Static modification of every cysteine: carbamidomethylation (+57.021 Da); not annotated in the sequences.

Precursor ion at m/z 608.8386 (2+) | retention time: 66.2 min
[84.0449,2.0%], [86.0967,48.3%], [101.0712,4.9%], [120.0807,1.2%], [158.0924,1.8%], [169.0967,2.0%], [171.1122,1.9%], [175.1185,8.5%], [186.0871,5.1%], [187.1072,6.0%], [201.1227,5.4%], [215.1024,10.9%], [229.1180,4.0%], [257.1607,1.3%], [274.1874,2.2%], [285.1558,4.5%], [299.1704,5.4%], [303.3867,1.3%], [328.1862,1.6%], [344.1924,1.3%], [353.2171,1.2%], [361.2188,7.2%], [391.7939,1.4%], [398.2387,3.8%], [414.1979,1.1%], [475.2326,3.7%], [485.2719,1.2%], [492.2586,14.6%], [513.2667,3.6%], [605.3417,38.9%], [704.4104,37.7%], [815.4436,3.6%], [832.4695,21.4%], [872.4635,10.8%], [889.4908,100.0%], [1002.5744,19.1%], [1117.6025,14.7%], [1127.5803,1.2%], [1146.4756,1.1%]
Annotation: immonium Q-NH3 at 84.0449, immonium L/I at 86.0967, immonium Q at 101.0712, y1-NH3+ at 158.0924, int IG at 171.1122, y1+ at 175.1185, int GQ at 186.0871, a2+ at 187.1072, int DI-CO at 201.1227, b2+ at 215.1024, int DI at 229.1180, y2-NH3+ at 257.1607, y2+ at 274.1874, int GQV at 285.1558, int IGQ at 299.1704, b3+ at 328.1862, y3-NH3+ at 344.1924, y3+ at 361.2188, int IGQV at 398.2387, int DIGQ at 414.1979, y4-NH3+ at 475.2326, a5+ at 485.2719, y4+ at 492.2586, b5+ at 513.2667, y5+ at 605.3417, y6+ at 704.4104, y7-NH3+ at 815.4436, y7+ at 832.4695, y8-NH3+ at 872.4635, y8+ at 889.4908, y9+ at 1002.5744, y10+ at 1117.6025
Best candidate: VDIGQVIMSVR
Confidence in the match: 99%
Modifications: none
Formula: C52H93N15O16S
Theoretical neutral mass: 1215.6645 Da
Share of listed intensity explained: 98%
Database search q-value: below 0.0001
Neutral mass: 1215.663 Da
Residues whose order the peaks leave open: none

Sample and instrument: This sample is of Schistosoma mansoni origin. The digest was prepared with trypsin. Measurements were performed with Q Exactive HF as the instrument.